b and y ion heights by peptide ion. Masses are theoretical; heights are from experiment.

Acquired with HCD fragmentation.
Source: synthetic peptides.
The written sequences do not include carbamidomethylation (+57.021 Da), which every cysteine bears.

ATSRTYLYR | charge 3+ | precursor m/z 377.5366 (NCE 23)
  [173.0921, 7] "b2"
  [175.1190, 3] "y1"
  [226.1368, 1] "y3²⁺"
  [259.1401, 1] "b5²⁺"
  [338.1823, 9] "y2"
  [340.6718, 1] "b6²⁺"
  [416.2252, 1] "b4"
  [436.2429, 2] "y6²⁺"
  [451.2664, 9] "y3"
  [479.7589, 100] "y7²⁺"
  [517.2729, 1] "b5"
  [530.2827, 79] "y8²⁺"
  [614.3297, 2] "y4"
  [680.3362, 3] "b6"
  [715.3774, 2] "y5"

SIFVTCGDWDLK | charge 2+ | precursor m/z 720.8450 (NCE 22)
  [147.1128, 8] "y1"
  [201.1234, 35] "b2"
  [260.1969, 8] "y2"
  [348.1918, 69] "b3"
  [375.2238, 7] "y3"
  [447.2602, 25] "b4"
  [497.7186, 11] "y8²⁺"
  [547.2527, 4] "y9²⁺"
  [548.3079, 10] "b5"
  [561.3031, 5] "y4"
  [620.7870, 82] "y10²⁺"
  [676.3301, 4] "y5"
  [677.3290, 3] "y11²⁺"
  [708.3385, 2] "b6"
  [733.3515, 20] "y6"
  [880.3869, 2] "b8"
  [893.3822, 36] "y7"
  [994.4299, 100] "y8"
  [1066.4662, 2] "b9"
  [1093.4983, 37] "y9"
  [1181.4932, 2] "b10"
  [1240.5667, 41] "y10"
  [1294.5773, 3] "b11"

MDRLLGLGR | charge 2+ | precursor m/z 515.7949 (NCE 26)
  [175.1190, 10] "y1"
  [232.1404, 4] "y2"
  [247.0747, 2] "b2"
  [345.2245, 1] "y3"
  [392.7612, 100] "y7²⁺"
  [402.2459, 13] "y4"
  [403.1758, 27] "b3"
  [450.2747, 3] "y8²⁺"
  [515.3300, 49] "y5"
  [628.4141, 16] "y6"
  [686.3654, 4] "b6"
  [799.4495, 9] "b7"
  [856.4709, 12] "b8"

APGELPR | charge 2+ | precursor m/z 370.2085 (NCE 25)
  [169.0972, 5] "b2"
  [175.1190, 1] "y1"
  [226.1186, 1] "b3"
  [272.1717, 3] "y2"
  [286.1635, 1] "y5²⁺"
  [334.6899, 100] "y6²⁺"
  [355.1612, 1] "b4"
  [385.2558, 5] "y3"
  [468.2453, 1] "b5"
  [514.2984, 4] "y4"
  [571.3198, 39] "y5"
  [668.3726, 6] "y6"

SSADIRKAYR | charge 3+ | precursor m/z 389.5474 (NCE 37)
  [175.0713, 10] "b2"
  [175.1190, 91] "y1"
  [338.1823, 5] "y2"
  [403.7534, 100] "y6²⁺"
  [409.2194, 10] "y3"
  [461.2669, 11] "y7²⁺"
  [496.7854, 16] "y8²⁺"
  [537.3143, 26] "y4"
  [540.3015, 20] "y9²⁺"

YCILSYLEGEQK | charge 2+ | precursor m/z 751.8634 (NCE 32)
  [147.1128, 3] "y1"
  [275.1714, 10] "y2"
  [324.1013, 100] "b2"
  [404.2140, 3] "y3"
  [437.1853, 26] "b3"
  [461.2354, 31] "y4"
  [550.2694, 3] "b4"
  [590.2780, 20] "y5"
  [637.3014, 1] "b5"
  [703.3621, 17] "y6"
  [800.3647, 1] "b6"
  [866.4254, 19] "y7"
  [953.4575, 48] "y8"
  [1066.5415, 42] "y9"
  [1179.6256, 28] "y10"
  [1339.6562, 3] "y11"

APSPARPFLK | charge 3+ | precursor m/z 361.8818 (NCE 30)
  [147.1128, 37] "y1"
  [169.0972, 14] "b2"
  [252.6627, 1] "y4²⁺"
  [256.1292, 3] "b3"
  [260.1969, 8] "y2"
  [330.7132, 1] "y5²⁺"
  [353.1819, 1] "b4"
  [366.2318, 4] "y6²⁺"
  [407.2653, 1] "y3"
  [414.7581, 100] "y7²⁺"
  [458.2742, 62] "y8²⁺"
  [504.3181, 8] "y4"
  [506.8005, 7] "y9²⁺"
  [660.4191, 4] "y5"
  [731.4563, 15] "y6"
  [828.5090, 33] "y7"
  [915.5411, 13] "y8"

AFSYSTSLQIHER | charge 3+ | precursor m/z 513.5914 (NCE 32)
  [175.1190, 35] "y1"
  [219.1128, 94] "b2"
  [221.1139, 5] "y3²⁺"
  [277.6559, 4] "y4²⁺"
  [304.1616, 34] "y2"
  [306.1448, 23] "b3"
  [341.6852, 7] "y5²⁺"
  [398.2272, 13] "y6²⁺"
  [441.2205, 92] "y3"
  [441.7432, 28] "y7²⁺"
  [492.2671, 47] "y8²⁺"
  [535.7831, 89] "y9²⁺"
  [554.3045, 82] "y4"
  [617.3148, 30] "y10²⁺"
  [618.3064, 7] "b11²⁺"
  [660.8307, 67] "y11²⁺"
  [682.3631, 100] "y5"
  [734.3650, 3] "y12²⁺"
  [795.4471, 52] "y6"
  [882.4792, 57] "y7"
  [983.5269, 32] "y8"
  [1070.5588, 60] "y9"
  [1233.6222, 2] "y10"

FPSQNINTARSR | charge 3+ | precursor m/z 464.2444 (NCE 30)
  [175.1190, 4] "y1"
  [245.1284, 4] "b2"
  [262.1510, 1] "y2"
  [295.6721, 1] "y5²⁺"
  [332.1605, 1] "b3"
  [352.6935, 2] "y6²⁺"
  [409.2356, 3] "y7²⁺"
  [466.2570, 14] "y8²⁺"
  [530.2863, 22] "y9²⁺"
  [565.2911, 8] "b10²⁺"
  [573.8024, 100] "y10²⁺"
  [622.3287, 47] "y11²⁺"
  [687.3461, 3] "b6"
  [704.3798, 1] "y6"
  [931.5068, 1] "y8"

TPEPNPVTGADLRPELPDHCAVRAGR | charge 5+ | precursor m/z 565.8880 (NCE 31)
  [175.1190, 2] "y1"
  [199.1077, 9] "b2"
  [303.1775, 1] "y3"
  [309.4961, 3] "y8³⁺"
  [315.1957, 1] "y6²⁺"
  [328.1503, 7] "b3"
  [347.8384, 1] "y9³⁺"
  [380.1893, 6] "y10³⁺"
  [395.2111, 3] "y7²⁺"
  [417.8840, 1] "y11³⁺"
  [425.2031, 2] "b4"
  [463.7405, 37] "y8²⁺"
  [493.2491, 1] "y13³⁺"
  [521.2540, 5] "y9²⁺"
  [539.2460, 62] "b5"
  [569.7803, 9] "y10²⁺"
  [582.9775, 24] "y15³⁺"
  [621.3198, 7] "y16³⁺"
  [626.3224, 4] "y11²⁺"
  [636.2988, 6] "b6"
  [644.9989, 5] "y17³⁺"
  [664.0060, 27] "y18³⁺"
  [697.6886, 100] "y19³⁺"
  [730.7114, 4] "y20³⁺"
  [735.3672, 3] "b7"
  [739.3701, 5] "y13²⁺"
  [763.0623, 10] "y21³⁺"
  [787.8941, 2] "b15²⁺"
  [789.4148, 1] "y7"
  [801.0767, 1] "y22³⁺"
  [844.4361, 1] "b16²⁺"

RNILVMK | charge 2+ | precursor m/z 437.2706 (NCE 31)
  [147.1128, 63] "y1"
  [249.1634, 10] "b4²⁺"
  [271.1513, 3] "b2"
  [278.1533, 34] "y2"
  [298.6976, 1] "b5²⁺"
  [377.2217, 5] "y3"
  [384.2354, 27] "b3"
  [490.3058, 2] "y4"
  [497.3195, 57] "b4"
  [596.3879, 100] "b5"
  [727.4283, 36] "b6"

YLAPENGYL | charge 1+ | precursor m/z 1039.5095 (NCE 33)
  [277.1547, 53] "b2"
  [295.1652, 23] "y2"
  [348.1918, 16] "b3"
  [692.3250, 100] "y6"
  [745.3515, 13] "b7"
  [763.3621, 26] "y7"

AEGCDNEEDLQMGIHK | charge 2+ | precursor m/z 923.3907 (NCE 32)
  [147.1128, 14] "y1"
  [201.0870, 39] "b2"
  [258.1085, 12] "b3"
  [284.1717, 100] "y2"
  [397.2558, 10] "y3"
  [418.1391, 5] "b4"
  [454.2773, 69] "y4"
  [533.1660, 19] "b5"
  [585.3177, 57] "y5"
  [657.3113, 5] "y11²⁺"
  [713.3763, 33] "y6"
  [714.8248, 5] "y12²⁺"
  [776.2516, 12] "b7"
  [794.8401, 13] "y13²⁺"
  [823.3509, 43] "y14²⁺"
  [826.4604, 54] "y7"
  [887.8722, 11] "y15²⁺"
  [941.4873, 58] "y8"
  [1020.3211, 8] "b9"
  [1070.5299, 61] "y9"
  [1199.5725, 35] "y10"
  [1313.6155, 31] "y11"
  [1428.6423, 29] "y12"
  [1645.6945, 11] "y14"